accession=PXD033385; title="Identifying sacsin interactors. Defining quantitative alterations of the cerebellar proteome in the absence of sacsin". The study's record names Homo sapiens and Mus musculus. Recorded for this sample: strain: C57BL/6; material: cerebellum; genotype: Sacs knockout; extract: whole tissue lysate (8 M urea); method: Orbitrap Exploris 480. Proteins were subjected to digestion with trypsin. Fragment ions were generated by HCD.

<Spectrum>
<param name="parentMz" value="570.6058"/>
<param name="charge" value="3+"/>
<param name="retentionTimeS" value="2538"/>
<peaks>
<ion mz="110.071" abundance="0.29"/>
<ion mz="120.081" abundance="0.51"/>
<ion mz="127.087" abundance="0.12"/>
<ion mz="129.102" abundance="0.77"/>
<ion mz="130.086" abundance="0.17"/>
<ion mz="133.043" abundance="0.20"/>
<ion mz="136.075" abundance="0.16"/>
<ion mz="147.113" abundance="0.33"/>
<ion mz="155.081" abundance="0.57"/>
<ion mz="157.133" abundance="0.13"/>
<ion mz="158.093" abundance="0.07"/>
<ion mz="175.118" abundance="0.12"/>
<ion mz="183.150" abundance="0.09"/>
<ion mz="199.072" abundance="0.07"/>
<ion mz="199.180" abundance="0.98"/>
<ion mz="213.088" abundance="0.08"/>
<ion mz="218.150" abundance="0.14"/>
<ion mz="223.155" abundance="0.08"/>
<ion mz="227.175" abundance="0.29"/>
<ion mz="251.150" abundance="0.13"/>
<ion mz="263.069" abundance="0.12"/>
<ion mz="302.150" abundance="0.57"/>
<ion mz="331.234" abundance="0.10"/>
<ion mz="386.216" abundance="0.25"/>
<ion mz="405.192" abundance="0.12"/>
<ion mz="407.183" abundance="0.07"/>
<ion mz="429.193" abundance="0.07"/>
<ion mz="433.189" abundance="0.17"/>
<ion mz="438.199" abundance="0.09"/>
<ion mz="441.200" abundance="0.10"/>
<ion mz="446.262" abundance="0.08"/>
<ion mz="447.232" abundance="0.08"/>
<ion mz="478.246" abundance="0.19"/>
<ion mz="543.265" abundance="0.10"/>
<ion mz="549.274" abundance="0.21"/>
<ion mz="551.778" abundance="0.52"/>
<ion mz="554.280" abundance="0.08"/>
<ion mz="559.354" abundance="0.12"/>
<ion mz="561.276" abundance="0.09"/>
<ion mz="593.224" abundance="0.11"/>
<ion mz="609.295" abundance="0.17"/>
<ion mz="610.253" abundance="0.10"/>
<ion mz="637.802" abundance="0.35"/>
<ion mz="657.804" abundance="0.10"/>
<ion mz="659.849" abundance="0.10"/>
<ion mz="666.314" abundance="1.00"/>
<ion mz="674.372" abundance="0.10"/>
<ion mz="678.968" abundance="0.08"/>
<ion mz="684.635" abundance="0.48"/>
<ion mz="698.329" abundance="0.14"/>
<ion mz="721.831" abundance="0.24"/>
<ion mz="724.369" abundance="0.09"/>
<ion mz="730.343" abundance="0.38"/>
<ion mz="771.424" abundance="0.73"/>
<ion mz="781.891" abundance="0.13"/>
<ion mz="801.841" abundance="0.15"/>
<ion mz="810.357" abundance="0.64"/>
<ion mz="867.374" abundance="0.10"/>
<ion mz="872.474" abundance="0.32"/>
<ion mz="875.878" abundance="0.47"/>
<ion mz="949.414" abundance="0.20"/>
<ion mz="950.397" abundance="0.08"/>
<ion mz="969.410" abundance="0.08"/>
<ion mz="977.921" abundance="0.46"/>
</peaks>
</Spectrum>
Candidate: M[+15.9949]DEGNFKTPDIDLAK 99%
Modified residues: oxidation on M1; Calculated monoisotopic mass: 1708.7978 Da; Mass error: -1.3 ppm; Backbone bonds with an ion: 10 of 14; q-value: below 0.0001; Protein: Neural cell adhesion molecule 1 (Ncam1, P13595); Protein positions: 1023-1037; Order taken from the database: G4-K7, D10-I11
Explained peaks: 147.113: y1 | 218.150: y2 | 331.234: y3 | 446.262: y4 | 674.372: y6 | 771.424: y7 | 386.216: y7^2 | 872.474: y8 | 659.849: y12^2 | 724.369: y13^2 | 781.891: y14^2 | 263.069: b2 | 129.102: y1-18 | 130.086: y1-17 | 199.072: b2-64 | 549.274: p-64^3 | 441.200: int PDID | 447.232: int GNFK | 554.280: int PDIDL | 120.081: F immonium